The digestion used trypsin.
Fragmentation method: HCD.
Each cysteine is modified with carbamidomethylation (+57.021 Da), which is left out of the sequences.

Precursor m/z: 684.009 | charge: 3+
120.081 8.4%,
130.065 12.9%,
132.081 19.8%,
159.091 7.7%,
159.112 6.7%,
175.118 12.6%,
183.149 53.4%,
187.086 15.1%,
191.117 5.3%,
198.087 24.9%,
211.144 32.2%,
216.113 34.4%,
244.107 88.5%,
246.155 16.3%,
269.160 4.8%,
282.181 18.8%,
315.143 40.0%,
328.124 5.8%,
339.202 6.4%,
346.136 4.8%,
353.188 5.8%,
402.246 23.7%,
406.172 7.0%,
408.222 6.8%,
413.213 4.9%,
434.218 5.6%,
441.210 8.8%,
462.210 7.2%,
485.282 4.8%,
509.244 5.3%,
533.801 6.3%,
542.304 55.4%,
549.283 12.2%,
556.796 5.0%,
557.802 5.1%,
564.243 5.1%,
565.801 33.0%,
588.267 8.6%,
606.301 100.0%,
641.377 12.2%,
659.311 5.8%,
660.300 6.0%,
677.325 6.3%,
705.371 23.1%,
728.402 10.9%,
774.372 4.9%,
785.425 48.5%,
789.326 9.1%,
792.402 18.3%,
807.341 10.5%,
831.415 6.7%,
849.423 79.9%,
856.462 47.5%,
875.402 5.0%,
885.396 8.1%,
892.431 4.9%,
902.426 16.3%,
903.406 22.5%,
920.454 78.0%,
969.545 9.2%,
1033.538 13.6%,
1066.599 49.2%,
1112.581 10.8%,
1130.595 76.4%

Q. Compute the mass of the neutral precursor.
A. 2049.005 Da, the result of (m/z minus 1.00728) times 3.

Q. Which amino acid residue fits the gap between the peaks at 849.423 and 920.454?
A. The match is alanine (A): gap 71.031, residue mass 71.037.

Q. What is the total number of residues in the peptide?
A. It contains 21 residues.

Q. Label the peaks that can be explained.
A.
y1 175.12
y2 246.16
y4 402.25
y5 549.28
y6 606.30
y7 705.37
y7²⁺ 353.19
y8 792.40
y9 849.42
y10 920.45
y11 1033.54
y12 1130.60
y12²⁺ 565.80
b2 244.11
b3 315.14
b4 462.21
b8 807.34
y5-CH4SO 485.28
y6-CH4SO 542.30
y8-CH4SO 728.40
y9-CH4SO 785.43
y9-H2O 831.42
y10-CH4SO 856.46
y11-CH4SO 969.55
y12-CH4SO 1066.60
y12-H2O 1112.58
y12-CH4SO²⁺ 533.80
y12-H2O²⁺ 556.80
b8-H2O 789.33
a2 216.11
a4 434.22
int. LP-CO 183.15
int. LP 211.14
int. PIA 282.18
int. PIAG 339.20
int. GSNS 346.14
int. FGSN 406.17
F immonium 120.08
W immonium 159.09

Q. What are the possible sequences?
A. GWAFGSNSLPIAGSVGM[+15.9949]GVAR (firm, 99%)

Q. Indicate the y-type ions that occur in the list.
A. y1, y2, y4, y5, y6, y7, y8, y9, y10, y11 and y12.

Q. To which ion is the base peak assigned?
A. m/z 606.301 is identified as y6, representing the last 6 residues (GMGVAR), charge 1+.